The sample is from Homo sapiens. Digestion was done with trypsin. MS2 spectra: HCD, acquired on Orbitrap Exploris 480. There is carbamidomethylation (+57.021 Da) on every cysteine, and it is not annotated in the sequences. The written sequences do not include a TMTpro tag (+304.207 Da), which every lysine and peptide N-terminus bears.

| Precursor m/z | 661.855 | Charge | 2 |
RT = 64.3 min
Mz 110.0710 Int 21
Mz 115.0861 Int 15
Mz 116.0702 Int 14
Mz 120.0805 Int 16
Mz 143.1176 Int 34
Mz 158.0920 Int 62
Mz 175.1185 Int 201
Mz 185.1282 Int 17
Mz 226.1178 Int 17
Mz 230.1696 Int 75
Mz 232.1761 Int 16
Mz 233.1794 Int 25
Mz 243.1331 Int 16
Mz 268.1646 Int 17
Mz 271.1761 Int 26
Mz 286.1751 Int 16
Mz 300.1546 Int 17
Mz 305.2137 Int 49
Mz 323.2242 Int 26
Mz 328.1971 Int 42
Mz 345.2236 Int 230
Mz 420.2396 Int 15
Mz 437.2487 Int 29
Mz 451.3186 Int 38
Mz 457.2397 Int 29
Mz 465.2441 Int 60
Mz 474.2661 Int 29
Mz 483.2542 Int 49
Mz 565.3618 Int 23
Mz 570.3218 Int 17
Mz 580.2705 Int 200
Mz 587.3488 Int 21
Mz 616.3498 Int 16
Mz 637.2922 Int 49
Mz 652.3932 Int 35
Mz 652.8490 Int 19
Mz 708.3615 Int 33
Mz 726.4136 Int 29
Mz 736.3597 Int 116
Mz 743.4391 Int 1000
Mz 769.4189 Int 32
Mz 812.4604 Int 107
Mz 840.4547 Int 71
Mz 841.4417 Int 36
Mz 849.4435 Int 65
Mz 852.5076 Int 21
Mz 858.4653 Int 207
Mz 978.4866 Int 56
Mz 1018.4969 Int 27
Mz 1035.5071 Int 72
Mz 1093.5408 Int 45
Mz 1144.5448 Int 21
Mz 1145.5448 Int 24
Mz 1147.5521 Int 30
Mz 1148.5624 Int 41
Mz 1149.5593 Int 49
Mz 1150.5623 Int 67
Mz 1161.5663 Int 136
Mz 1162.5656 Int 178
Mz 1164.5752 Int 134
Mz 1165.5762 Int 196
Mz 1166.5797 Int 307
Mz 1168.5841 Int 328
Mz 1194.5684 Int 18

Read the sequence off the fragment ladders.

With m/z 661.855 and charge 2+, the precursor has a neutral mass of 1321.695 Da.

y series read C-terminus first; origin at water plus a proton (19.018):
y1 175.1185: +156.1007 = R
y3 345.2236: +170.1051 = perhaps A + V, or G + L/I (order unknown)
y4 474.2661: +129.0425 = E
y5 587.3488: +113.0827 = L/I
y(n) 743.4391: +156.0903 = perhaps R, or G + V (order unknown)
y(n) 858.4653: +115.0262 = tentatively D
The last y ion falls 464.24 short of MH+, which corresponds to C(+57.02) with the terminal +304.21

b-ion series, N-terminus onward, starting at 1.007 (a proton):
b1 465.2441: +464.2368 = C(+57.02) with the terminal +304.21
b2 580.2705: +115.0264 = tentatively D
b3 637.2922: +57.0217 = G
b4 736.3597: +99.0675 = V
b5 849.4435: +113.0838 = L/I
b6 978.4866: +129.0431 = E
b7 1035.5071: +57.0205 = G
Difference between MH+ less water and the last b ion: 269.19 = perhaps L/I + R (order unknown)

Given the precursor mass, the b ion at 1035.5071 and the y ion at 175.1185 break bonds that are 113.08 apart: L/I

Reading, N- to C-terminus: C(115.0264 Da)GVLEGLR (unresolved stretches are given as masses). Read L as L or I.

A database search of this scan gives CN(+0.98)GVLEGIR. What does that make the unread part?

115.0264 = N(+0.98) (calculated 115.027)
Its calculated mass is 1321.698 Da, and the precursor gives 1321.695.

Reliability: very strong, 99%
Marked peaks: y1-NH3 at 158.0920; y1 at 175.1185; LE internal at 243.1331; y2-NH3 at 271.1761; LEG internal at 300.1546; intact tag at 305.2137; y3-NH3 at 328.1971; y3 at 345.2236; a1 at 437.2487; y4-NH3 at 457.2397; b1 at 465.2441; y4 at 474.2661; y5-NH3 at 570.3218; b2 at 580.2705; y5 at 587.3488; b3 at 637.2922; precursor-H2O 2+ at 652.8490; a4 at 708.3615; y7-NH3 at 726.4136; b4 at 736.3597; y7 at 743.4391; y8-H2O at 840.4547; y8-NH3 at 841.4417; b5 at 849.4435; y8 at 858.4653; b6 at 978.4866; b7 at 1035.5071